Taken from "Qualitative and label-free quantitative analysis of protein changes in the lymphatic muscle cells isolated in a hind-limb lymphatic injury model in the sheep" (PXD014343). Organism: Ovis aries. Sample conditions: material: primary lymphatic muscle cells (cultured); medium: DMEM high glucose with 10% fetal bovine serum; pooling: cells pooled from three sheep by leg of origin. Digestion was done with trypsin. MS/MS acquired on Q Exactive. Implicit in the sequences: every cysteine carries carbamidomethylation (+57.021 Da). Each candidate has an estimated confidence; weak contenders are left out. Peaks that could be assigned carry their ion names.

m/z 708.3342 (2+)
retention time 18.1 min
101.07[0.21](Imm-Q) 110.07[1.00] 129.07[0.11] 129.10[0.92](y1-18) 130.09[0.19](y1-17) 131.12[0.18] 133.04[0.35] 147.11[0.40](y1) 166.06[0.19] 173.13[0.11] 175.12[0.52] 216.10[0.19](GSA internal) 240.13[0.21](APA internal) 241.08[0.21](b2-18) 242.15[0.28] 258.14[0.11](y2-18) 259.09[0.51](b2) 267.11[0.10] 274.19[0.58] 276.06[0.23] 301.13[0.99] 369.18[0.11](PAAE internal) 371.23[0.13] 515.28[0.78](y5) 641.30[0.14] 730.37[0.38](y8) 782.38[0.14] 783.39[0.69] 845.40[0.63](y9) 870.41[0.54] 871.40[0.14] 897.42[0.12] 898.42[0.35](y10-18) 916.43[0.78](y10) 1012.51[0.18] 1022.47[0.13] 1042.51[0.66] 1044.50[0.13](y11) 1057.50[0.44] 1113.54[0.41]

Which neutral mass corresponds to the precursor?
Neutral mass = 2 × (m/z − 1.00728) = 1414.654 Da.

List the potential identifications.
{"EELQAN[Deamidated]GSAPAAEK": "near certain, 99%"}

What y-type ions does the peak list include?
y1, y5, y8, y9, y10 and y11.